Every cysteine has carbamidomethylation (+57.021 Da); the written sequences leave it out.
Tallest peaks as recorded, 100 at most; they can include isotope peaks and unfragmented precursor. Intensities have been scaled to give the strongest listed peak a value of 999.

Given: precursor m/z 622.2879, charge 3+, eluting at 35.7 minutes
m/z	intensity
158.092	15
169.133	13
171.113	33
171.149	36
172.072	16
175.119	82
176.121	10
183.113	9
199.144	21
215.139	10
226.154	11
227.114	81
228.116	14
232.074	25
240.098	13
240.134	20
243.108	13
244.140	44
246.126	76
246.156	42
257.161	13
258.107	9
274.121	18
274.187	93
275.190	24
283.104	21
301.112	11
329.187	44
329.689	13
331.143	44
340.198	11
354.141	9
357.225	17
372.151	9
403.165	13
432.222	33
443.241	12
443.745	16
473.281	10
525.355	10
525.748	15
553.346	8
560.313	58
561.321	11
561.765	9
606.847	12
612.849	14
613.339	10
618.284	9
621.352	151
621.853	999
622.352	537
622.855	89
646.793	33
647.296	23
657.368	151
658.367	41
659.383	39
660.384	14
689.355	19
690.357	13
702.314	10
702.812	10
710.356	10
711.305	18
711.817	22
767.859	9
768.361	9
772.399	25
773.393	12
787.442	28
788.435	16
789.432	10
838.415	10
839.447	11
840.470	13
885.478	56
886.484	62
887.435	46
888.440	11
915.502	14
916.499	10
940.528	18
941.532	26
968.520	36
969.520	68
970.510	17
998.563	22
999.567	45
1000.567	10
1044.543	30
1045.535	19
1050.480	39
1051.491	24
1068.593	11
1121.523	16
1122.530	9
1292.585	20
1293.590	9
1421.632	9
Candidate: VACLEGNAYDDPKGEAR 0.99
Formula: C77H121N23O29S
Error: -0.1 ppm
From protein: Dihydrolipoyl dehydrogenase (odhL, Q1LLP9)
Protein positions: 30-46
Order taken from the database: V1-A2, G14-E15
Peaks accounted for:
m/z 657.368: y6
m/z 175.119: y1
m/z 560.313: y5
m/z 887.435: y8
m/z 329.187: y6++
m/z 331.143: b3
m/z 246.156: y2
m/z 658.367: y6 isotope
m/z 1050.480: y9
m/z 171.113: b2
m/z 646.793: y12++
m/z 432.222: y4
m/z 772.399: y7
m/z 1051.491: y9 isotope
m/z 647.296: y12++ isotope
m/z 283.104: int. EGN-H2O
m/z 1292.585: y12
m/z 1121.523: y10
m/z 158.092: y1-NH3
m/z 525.748: y9++
m/z 329.689: y6++ isotope
m/z 403.165: int. CLE
m/z 240.098: int. GEA-H2O
m/z 243.108: int. GNA
m/z 561.321: y5 isotope
m/z 888.440: y8 isotope
m/z 301.112: int. EGN
m/z 702.812: y13-NH3++
m/z 176.121: y1 isotope
m/z 702.314: y13-H2O++
m/z 1293.590: y12 isotope
m/z 1122.530: y10 isotope
m/z 372.151: int. EGNA
m/z 768.361: y14++ isotope
m/z 767.859: y14++
m/z 618.284: y11++
m/z 258.107: int. GEA
m/z 1421.632: y13

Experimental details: Species: Cupriavidus metallidurans CH34. The digest was prepared with trypsin. Instrument = Orbitrap Exploris 480; fragmentation = HCD.